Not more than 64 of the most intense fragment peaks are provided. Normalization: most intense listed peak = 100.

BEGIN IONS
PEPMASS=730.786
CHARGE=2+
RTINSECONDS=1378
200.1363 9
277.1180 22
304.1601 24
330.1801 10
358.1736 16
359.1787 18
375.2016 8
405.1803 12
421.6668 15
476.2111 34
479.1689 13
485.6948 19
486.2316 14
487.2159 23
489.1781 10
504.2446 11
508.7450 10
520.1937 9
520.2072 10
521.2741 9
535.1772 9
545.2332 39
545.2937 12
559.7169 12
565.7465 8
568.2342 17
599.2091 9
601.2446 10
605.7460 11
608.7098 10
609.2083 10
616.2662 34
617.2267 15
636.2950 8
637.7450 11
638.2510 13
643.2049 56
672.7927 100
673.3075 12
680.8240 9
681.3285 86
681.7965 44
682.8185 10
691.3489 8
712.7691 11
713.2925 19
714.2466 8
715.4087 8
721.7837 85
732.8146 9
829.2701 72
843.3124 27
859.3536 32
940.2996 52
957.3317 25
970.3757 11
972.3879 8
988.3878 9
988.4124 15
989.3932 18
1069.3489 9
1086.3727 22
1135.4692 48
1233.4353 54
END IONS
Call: QVFEQDAS(+79.97)GDER
ID confidence: very strong, 99%
Modifications: phosphorylation on S8 | Formula: C56H86N17O27P | Theoretical neutral mass: 1459.5617 Da | Cleavages seen: 8 of 11 | Taxon: Homo sapiens
Peak labels: {"y2": 304.16, "y4": 476.21, "y5": 643.20, "y6": 714.25, "y7": 829.27, "y8": 957.33, "y8++": 479.17, "y9": 1086.37, "y10": 1233.44, "y10++": 617.23, "b3": 375.20, "b4": 504.24, "y5-H3PO4": 545.23, "y6-H3PO4": 616.27, "y8-H3PO4": 859.35, "y8-NH3": 940.30, "y9-H3PO4": 988.39, "y9-NH3": 1069.35, "y9-NH3++": 535.18, "y10-H3PO4": 1135.47, "y10-H3PO4++": 568.23, "y10-NH3++": 608.71, "b3-NH3": 358.17, "b4-H2O": 486.23, "b4-NH3": 487.22, "a2": 200.14, "p-H3PO4++": 681.80, "p-H2O++": 721.78, "FE internal": 277.12, "FEQD internal": 520.21, "y10-NH3++ iso1": 609.21}

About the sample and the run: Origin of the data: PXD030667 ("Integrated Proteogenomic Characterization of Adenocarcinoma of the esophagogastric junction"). Taxon: Homo sapiens. Cleaved with trypsin. Note that the instrument was autoflex.